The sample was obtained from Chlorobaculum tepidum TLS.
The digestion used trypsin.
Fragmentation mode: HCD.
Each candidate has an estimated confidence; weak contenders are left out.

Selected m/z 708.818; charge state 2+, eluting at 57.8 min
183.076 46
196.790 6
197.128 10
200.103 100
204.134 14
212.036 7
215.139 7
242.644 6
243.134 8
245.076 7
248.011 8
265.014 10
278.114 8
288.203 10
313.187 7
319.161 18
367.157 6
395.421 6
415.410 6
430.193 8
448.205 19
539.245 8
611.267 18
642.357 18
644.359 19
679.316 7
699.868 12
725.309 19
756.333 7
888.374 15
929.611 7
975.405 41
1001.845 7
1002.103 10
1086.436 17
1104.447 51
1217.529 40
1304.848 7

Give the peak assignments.
200.103 b2; 1104.447 y9; 183.076 b2-NH3; 975.405 y8; 1217.529 y10; 448.205 y4; 725.309 y6; 611.267 y5; 319.161 y3; 1086.436 y9-H2O; 888.374 y7; 204.134 y2; 430.193 y4-H2O; 278.114 internal YN; 243.134 internal IE; 313.187 b3; 245.076 internal ED; 215.139 internal IE-CO

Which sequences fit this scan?
  AQIESYNYEDGK, confident

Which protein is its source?
Trigger factor (tig, Q8KB57), residues 90 to 101.

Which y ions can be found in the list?
y2, y3, y4, y5, y6, y7, y8, y9 and y10.